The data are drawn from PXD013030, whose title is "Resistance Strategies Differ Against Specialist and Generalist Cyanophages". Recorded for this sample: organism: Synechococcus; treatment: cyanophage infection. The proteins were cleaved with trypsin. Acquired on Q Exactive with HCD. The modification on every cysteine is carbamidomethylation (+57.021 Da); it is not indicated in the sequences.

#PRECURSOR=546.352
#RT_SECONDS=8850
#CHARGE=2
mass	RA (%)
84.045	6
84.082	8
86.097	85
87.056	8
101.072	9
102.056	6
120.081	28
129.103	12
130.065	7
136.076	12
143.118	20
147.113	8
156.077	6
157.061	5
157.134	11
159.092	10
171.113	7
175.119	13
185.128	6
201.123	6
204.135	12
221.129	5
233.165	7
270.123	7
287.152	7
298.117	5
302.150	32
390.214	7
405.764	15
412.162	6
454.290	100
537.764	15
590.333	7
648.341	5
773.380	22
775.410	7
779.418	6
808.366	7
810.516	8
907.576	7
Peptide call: AIPPALVIAAR
Conf.: 90%
Modifications: none | Calculated monoisotopic mass: 1090.6863 Da | Share of listed intensity explained: 43% | Cleavages seen: 3 of 10 | Neutral mass: 1090.689 Da | Stretches of unproven order: A1-I2, P4-A10
Peak assignments: y1 (175.119); y8 (810.516); y8(2+) (405.764); y9 (907.576); y9(2+) (454.290); b2 (185.128); a2 (157.134); Imm-L/I (86.097)